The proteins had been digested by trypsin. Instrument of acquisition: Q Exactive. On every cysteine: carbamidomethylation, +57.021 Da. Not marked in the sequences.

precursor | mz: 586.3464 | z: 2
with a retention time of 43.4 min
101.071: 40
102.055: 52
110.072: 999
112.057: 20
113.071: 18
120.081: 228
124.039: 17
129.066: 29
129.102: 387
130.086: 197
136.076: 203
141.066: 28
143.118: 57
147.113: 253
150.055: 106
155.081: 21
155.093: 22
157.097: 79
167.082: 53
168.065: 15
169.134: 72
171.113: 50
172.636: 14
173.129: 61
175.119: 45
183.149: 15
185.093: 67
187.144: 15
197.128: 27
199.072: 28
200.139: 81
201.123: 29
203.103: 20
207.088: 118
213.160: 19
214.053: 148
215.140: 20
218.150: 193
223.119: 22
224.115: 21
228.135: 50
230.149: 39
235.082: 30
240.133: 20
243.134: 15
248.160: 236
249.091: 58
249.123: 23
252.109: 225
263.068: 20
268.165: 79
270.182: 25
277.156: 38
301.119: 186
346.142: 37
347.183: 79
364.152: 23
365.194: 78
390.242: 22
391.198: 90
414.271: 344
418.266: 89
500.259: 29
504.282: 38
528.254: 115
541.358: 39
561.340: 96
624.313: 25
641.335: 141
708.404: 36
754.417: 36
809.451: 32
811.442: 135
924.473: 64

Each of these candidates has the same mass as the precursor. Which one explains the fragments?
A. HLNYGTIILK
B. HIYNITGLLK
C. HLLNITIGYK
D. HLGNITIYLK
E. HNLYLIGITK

E, peptide HNLYLIGITK. Matched ions (b and y): 3 for A, 3 for B, 1 for C, 1 for D and 9 for E.

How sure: firm, 99%
Matched peaks:
- 147.113: y1+ +K
- 248.160: y2+ +T
- 418.266: y4+ +GI
- 252.109: b2+ +HN
- 365.194: b3+ +L
- 528.254: b4+ +Y
- 641.335: b5+ +L
- 754.417: b6+ +I
- 811.442: b7+ +G
- 129.102: y1-H2O+
- 130.086: y1-NH3+
- 230.149: y2-H2O+
- 235.082: b2-NH3+
- 347.183: b3-H2O+
- 624.313: b5-NH3+
- 504.282: b9-H2O++
- 224.115: a2+
- 500.259: a4+
- 143.118: internal IG-CO
- 171.113: internal IG
- 187.144: internal IT-CO
- 197.128: internal IT-H2O
- 200.139: internal NL-CO
- 215.140: internal IT
- 228.135: internal NL
- 277.156: internal LY
- 390.242: internal LYL
- 391.198: internal NLY
- 110.072: imm(H)
- 136.076: imm(Y)
Likely interfering peptide: TM[Oxidation]DTFFPVAK (2+, m/z 586.79): y2+ 218.150, b2+ 249.091, y4+ 414.271, y5+ 561.340, y6+ 708.404, y7+ 809.451